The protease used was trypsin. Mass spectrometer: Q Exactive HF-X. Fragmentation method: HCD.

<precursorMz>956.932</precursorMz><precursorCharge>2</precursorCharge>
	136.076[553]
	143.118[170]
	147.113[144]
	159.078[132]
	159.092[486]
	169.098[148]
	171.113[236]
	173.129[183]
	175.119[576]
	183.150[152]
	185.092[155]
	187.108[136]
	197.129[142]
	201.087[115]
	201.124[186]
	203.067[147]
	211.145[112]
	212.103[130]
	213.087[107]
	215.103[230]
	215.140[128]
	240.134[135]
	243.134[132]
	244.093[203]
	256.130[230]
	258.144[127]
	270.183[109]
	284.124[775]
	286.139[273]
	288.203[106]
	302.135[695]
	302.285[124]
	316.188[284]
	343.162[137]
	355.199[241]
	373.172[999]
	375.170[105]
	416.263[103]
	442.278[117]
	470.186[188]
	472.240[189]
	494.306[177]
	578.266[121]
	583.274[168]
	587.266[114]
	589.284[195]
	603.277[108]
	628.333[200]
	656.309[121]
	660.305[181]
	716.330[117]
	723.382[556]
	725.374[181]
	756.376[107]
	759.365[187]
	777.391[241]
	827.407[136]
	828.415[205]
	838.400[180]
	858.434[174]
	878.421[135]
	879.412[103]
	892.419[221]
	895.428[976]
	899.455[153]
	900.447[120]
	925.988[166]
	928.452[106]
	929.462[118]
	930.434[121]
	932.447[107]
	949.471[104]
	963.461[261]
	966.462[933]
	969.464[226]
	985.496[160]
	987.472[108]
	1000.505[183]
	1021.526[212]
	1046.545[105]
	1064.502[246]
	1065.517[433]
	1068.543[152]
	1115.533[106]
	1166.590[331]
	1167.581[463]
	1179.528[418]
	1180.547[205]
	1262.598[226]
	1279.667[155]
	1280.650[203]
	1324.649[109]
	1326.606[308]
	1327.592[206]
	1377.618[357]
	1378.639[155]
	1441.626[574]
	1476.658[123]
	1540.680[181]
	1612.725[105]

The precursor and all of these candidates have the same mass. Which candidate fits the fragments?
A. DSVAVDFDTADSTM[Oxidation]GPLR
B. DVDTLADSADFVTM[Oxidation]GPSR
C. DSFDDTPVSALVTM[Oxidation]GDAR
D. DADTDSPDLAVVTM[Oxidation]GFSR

Candidate A, DSVAVDFDTADSTM[Oxidation]GPLR. Matched b and y ions by option: 16 for A, 2 for B, 3 for C and 1 for D.

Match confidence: 0.99
Fragment annotation:
373.172: b4
284.124: b3-H2O
302.135: b3
175.119: y1
1441.626: y13
1179.528: y11
1377.618: y13-CH4SO
1326.606: y12
286.139: int AVD
963.461: y9
1064.502: y10
777.391: y7
1262.598: y12-CH4SO
892.419: y8
472.240: b5
1000.505: y10-CH4SO
1540.680: y14
899.455: y9-CH4SO
203.067: b2
240.134: int SVA-H2O
258.144: int SVA
442.278: y4
716.330: b7-H2O
587.266: b6
270.183: int VAV
1115.533: y11-CH4SO
288.203: y2
Probably co-isolated: VDWPSAVVEGGSSGSGLLTVAGDGSYQLR/3 at m/z 955.47, with b2 215.103, y3 416.263, y6 723.382, y7 838.400, y8 895.428, y9 966.462, y12 1279.667